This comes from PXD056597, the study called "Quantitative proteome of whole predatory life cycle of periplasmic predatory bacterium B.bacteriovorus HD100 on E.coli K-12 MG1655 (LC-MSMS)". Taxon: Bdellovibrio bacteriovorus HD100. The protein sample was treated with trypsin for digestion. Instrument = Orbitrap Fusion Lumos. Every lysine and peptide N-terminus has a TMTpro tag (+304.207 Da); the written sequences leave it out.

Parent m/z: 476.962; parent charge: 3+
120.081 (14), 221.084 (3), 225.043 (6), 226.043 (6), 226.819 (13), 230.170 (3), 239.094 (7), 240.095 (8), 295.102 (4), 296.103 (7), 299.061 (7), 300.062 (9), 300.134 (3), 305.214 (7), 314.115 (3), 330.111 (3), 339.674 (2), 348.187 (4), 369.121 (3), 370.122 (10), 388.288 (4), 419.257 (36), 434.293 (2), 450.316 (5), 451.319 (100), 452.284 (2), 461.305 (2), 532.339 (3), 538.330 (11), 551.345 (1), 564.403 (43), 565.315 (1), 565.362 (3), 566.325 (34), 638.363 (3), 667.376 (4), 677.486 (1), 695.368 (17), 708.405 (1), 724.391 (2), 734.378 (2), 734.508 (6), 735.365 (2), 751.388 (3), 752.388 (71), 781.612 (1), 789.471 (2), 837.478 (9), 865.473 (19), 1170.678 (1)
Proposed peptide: NFEGLIK
Conf.: 0.99
Mods: only the fixed ones | Matched intensity: 75% | Bond coverage: 6 of 6 | Protein match: Fused isobutyryl-CoA mutase (icmF, Q6MLZ8)
Annotation:
451.319	y1+
752.388	b4+
564.403	y2+
419.257	b1+
566.325	b2+
865.473	b5+
695.368	b3+
120.081	imm F
538.330	a2+
837.478	a5+
305.214	whole tag
734.508	y4+
667.376	a3+
735.365	b4-NH3+
734.378	b4-H2O+
724.391	a4+
434.293	y1-NH3+
677.486	y3+